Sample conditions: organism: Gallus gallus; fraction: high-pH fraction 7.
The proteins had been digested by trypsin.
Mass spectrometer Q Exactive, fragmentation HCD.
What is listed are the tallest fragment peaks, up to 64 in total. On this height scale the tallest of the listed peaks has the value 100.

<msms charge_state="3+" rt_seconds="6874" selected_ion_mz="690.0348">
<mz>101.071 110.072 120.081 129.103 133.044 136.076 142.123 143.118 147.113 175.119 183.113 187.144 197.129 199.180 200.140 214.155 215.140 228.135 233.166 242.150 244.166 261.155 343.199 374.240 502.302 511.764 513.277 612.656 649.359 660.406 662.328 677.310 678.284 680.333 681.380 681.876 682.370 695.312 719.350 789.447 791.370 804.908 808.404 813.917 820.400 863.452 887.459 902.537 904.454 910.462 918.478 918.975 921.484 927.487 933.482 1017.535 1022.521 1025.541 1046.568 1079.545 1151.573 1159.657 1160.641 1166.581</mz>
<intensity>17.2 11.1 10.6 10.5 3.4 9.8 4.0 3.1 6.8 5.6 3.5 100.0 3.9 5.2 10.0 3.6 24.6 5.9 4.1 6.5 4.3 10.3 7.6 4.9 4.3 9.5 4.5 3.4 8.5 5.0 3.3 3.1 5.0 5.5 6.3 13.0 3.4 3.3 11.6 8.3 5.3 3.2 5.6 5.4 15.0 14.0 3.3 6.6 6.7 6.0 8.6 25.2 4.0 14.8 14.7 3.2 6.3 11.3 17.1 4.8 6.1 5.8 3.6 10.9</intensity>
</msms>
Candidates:
1. TIQVENSHIILTGC[+57.0215]GALNK	confident, 99%
Modified residues: carbamidomethylation on C14; Chemical formula: C88H150N26O29S; Calculated monoisotopic mass: 2067.0783 Da; Error: +2.1 ppm; Bond coverage: 13 of 18; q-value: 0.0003; Order not shown by the fragments: T1-I2, E5-H8, G15-A16
Peak identities: 101.071 imm(Q); 110.072 imm(H); 129.103 y1-H2O; 133.044 imm(C(cam)); 147.113 y1; 187.144 a2; 197.129 b2-H2O; 200.140 int. QV-CO; 214.155 int. IQ-CO; 215.140 b2; 228.135 int. QV; 242.150 int. IQ; 261.155 y2; 343.199 b3; 374.240 y3; 502.302 y5; 511.764 b9^2+; 662.328 y6; 719.350 y7; 804.908 y15-H2O^2+; 813.917 y15^2+; 820.400 y8; 863.452 y16^2+; 918.478 y17-H2O^2+; 918.975 y17-NH3^2+; 927.487 y17^2+; 933.482 y9; 1022.521 b9; 1046.568 y10; 1159.657 y11